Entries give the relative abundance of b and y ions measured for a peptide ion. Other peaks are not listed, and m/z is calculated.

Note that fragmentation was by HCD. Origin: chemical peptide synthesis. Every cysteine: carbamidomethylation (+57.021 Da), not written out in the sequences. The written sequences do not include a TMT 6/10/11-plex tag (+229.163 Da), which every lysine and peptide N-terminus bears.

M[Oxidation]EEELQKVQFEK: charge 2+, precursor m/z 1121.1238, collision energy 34
376.276 100 y1+
377.206 11 b1+
505.318 35 y2+
506.248 7 b2+
618.889 10 y6++
635.291 8 b3+
652.387 44 y3+
681.871 5 b7++
682.919 9 y7++
731.405 6 b8++
739.461 20 y8++
764.333 8 b4+
780.445 57 y4+
795.434 6 b9++
803.982 14 y9++
868.503 16 y10++
877.417 6 b5+
879.514 37 y5+
933.025 13 y11++
1005.476 6 b6+
1236.772 17 y6+
1362.734 3 b7+
1364.830 9 y7+
1461.802 3 b8+
1477.914 5 y8+
1606.957 4 y9+

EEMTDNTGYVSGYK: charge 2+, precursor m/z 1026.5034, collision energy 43
359.213 81 b1+
376.276 54 y1+
488.255 100 b2+
539.339 17 y2+
596.361 28 y3+
619.296 36 b3+
683.393 41 y4+
720.344 16 b4+
782.461 12 y5+
835.370 54 b5+
945.524 4 y6+
949.413 18 b6+
1002.546 5 y7+
1050.461 7 b7+
1107.483 13 b8+
1270.546 8 b9+

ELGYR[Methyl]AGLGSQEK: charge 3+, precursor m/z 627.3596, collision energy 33
317.192 9 y3++
359.213 74 b1+
360.708 6 y4++
376.276 100 y1+
431.753 32 b5++
445.761 6 y6++
467.271 12 b6++
472.297 27 b2+
495.782 9 b7++
505.318 72 y2+
529.318 35 b3+
580.835 14 b9++
624.351 12 b10++
633.377 39 y3+
688.380 18 b11++
692.382 31 b4+
704.891 22 y11++
720.409 39 y4+
752.901 34 b12++
761.433 51 y12++
777.430 79 y5+
947.536 18 y7+
1018.573 22 y8+

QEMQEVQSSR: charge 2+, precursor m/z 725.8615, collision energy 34
175.119 66 y1+
349.183 13 y3+
358.229 58 b1+
477.242 15 y4+
487.271 58 b2+
576.310 47 y5+
618.312 39 b3+
705.353 15 y6+
746.370 45 b4+
833.411 11 y7+
875.413 100 b5+
964.452 43 y8+
974.481 65 b6+
1093.494 53 y9+
1102.540 17 b7+
1276.604 11 b9+

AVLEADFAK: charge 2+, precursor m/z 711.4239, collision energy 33
301.207 100 b1+
376.276 63 y1+
400.276 58 b2+
447.313 17 y2+
513.360 27 b3+
594.381 53 y3+
642.402 31 b4+
709.408 14 y4+
713.440 11 b5+
780.445 20 y5+
828.466 33 b6+
909.488 14 y6+
975.535 6 b7+
1022.572 16 y7+

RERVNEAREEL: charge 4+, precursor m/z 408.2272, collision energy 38
132.102 100 y1+
193.639 23 b1++
224.477 31 b3+++
295.514 31 b5+++
338.528 85 b6+++
362.207 73 b7+++
385.745 23 b4++
414.241 27 b8+++
442.767 23 b5++
480.243 23 y8++
500.269 31 b10+++
507.288 69 b6++
542.807 88 b7++
546.288 38 y4+
617.325 69 y5+
622.815 19 y10++
746.368 19 y6+
860.411 23 y7+

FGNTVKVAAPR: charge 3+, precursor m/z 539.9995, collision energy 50
172.108 4 y3++
175.119 100 y1+
272.172 35 y2+
343.209 15 y3+
377.239 20 b1+
414.246 21 y4+
434.260 25 b2+
485.324 7 y7++
513.314 16 y5+
548.303 44 b3+
553.342 45 b6++
602.876 9 b7++
649.351 41 b4+
748.419 22 b5+
870.572 6 y6+
1241.753 6 y10+

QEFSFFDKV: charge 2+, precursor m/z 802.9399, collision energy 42
358.229 80 b1+
475.344 100 y2+
486.274 4 y6++
487.271 91 b2+
590.371 19 y3+
634.340 41 b3+
721.372 45 b4+
737.440 17 y4+
868.440 20 b5+
884.508 12 y5+
971.540 12 y6+
1015.509 9 b6+
1118.608 9 y7+
1130.536 28 b7+
1247.651 5 y8+

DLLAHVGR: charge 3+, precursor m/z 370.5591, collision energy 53
175.119 16 y1+
232.140 10 y2+
234.638 1 y4++
331.209 11 y3+
345.197 100 b1+
458.281 13 b2+
468.268 1 y4+
571.365 2 b3+

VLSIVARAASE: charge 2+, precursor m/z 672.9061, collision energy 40
148.060 45 y1+
235.092 27 y2+
329.239 100 b1+
442.323 34 b2+
484.826 34 b7++
520.345 6 b8++
529.355 47 b3+
533.268 8 y5+
555.863 9 b9++
599.379 11 b10++
604.305 11 y6+
642.439 76 b4+
703.373 12 y7+
741.507 52 b5+
812.544 17 b6+
816.457 14 y8+
903.489 42 y9+
1016.573 68 y10+

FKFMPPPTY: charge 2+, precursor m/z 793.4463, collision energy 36
283.129 3 y2+
377.239 3 b1+
380.182 9 y3+
477.234 37 y4+
506.806 100 b4++
555.333 24 b5++
574.287 19 y5+
603.859 1 b6++
702.909 1 b8++
734.497 15 b2+
881.565 25 b3+
1012.605 23 b4+
1109.658 1 b5+